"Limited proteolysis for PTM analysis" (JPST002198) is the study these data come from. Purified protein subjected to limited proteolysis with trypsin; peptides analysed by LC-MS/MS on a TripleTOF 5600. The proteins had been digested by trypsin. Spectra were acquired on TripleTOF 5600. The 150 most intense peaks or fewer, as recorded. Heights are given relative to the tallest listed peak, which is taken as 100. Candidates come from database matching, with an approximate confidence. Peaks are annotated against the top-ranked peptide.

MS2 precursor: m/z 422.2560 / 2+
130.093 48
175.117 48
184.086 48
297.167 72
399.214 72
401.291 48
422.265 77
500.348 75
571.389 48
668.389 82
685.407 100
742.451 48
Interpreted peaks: 175.117 (y1), 401.291 (y3), 500.348 (y4), 571.389 (y5), 742.451 (y7)
Possible identities:
1) TGNAVILR 0.99
Mods: none
Mass error: +0.1 ppm
Bond coverage: 5 of 7
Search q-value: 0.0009
From protein: Gamma-glutamyl phosphate reductase (proA, Q8X7N4)
Position in protein: 136-143
Taxon: Escherichia coli